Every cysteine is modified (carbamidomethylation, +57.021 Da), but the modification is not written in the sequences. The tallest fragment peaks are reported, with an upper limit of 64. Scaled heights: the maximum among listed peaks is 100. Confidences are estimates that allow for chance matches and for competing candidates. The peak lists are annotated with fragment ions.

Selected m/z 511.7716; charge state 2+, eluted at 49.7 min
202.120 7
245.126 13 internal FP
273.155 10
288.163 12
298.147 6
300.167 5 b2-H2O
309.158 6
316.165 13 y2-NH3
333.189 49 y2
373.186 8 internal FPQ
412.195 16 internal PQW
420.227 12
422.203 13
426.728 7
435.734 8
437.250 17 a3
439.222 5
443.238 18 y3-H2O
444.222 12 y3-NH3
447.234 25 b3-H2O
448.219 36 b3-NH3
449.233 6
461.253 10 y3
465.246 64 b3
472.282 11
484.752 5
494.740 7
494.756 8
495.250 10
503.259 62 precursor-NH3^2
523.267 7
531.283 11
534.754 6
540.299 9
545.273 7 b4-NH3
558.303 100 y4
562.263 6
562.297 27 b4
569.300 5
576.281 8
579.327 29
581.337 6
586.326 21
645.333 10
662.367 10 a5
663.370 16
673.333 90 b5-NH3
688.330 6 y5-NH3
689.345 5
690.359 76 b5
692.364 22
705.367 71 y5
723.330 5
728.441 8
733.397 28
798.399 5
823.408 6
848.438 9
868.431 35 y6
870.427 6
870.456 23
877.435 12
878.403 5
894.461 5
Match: (+26.02)-KYFPQWK
Probability: 0.90
Error: -9.7 ppm
Share of listed intensity explained: 66%
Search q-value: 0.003
Protein match: Pepsin A-3 (PGA3, P0DJD8)

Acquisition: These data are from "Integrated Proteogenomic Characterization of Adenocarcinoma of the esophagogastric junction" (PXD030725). Sample: Homo sapiens. Sample conditions: material: esophagogastric junction tissue. The digestion used trypsin. Instrument: autoflex.